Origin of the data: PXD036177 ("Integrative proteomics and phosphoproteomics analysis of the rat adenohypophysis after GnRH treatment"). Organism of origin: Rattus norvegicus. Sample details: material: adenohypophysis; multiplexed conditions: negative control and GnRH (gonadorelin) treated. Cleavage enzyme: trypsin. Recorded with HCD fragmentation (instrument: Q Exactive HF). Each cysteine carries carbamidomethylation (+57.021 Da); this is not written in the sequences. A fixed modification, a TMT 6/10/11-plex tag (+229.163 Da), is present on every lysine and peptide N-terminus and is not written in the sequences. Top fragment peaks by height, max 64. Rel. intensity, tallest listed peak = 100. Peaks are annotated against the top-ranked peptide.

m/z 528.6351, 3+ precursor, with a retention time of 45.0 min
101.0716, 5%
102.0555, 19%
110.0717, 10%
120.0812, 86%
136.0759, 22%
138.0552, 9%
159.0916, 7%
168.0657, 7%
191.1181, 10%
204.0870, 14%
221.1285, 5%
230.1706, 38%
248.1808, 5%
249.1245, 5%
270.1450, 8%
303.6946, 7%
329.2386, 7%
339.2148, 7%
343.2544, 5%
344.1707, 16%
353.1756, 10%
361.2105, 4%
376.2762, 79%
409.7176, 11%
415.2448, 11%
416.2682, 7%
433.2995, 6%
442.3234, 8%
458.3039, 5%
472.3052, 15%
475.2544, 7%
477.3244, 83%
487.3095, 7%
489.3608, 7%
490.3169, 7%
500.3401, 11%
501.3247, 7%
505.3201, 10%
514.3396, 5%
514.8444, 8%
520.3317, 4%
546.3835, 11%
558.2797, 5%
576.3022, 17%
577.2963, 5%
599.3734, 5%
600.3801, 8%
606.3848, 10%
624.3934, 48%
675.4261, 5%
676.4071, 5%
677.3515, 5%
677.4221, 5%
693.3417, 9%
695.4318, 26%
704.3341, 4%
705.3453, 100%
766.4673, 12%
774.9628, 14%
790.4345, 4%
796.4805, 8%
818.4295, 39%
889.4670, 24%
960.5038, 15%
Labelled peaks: 376.2762 [y1 +K]; 477.3244 [y2 +T]; 624.3934 [y3 +F]; 695.4318 [y4 +A]; 766.4673 [y5 +A]; 361.2105 [b1 +M]; 475.2544 [b2 +N]; 576.3022 [b3 +T]; 705.3453 [b4 +E]; 818.4295 [b5 +L]; 889.4670 [b6 +A]; 960.5038 [b7 +A]; 606.3848 [y3-H2O]; 303.6946 [y3-H2O++]; 677.4221 [y4-H2O]; 339.2148 [y4-H2O++]; 677.3515 [a4]; 790.4345 [a5]; 221.1285 [int FT-CO]; 249.1245 [int FT]; 102.0555 [immonium E]; 120.0812 [immonium F]; 230.1706 [tag ion]
Top hit: MNTELAAFTK - 0.99
Modified residues: only the fixed ones
Chemical formula: C65[13C]8H120N14[15N]2O20S
Error: +2.5 ppm
Intensity explained: 65%
Bond coverage: 9 of 9
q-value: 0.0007
Neutral mass: 1582.883 Da
Termini: one end was not made by the enzyme
Residues whose order the peaks leave open: none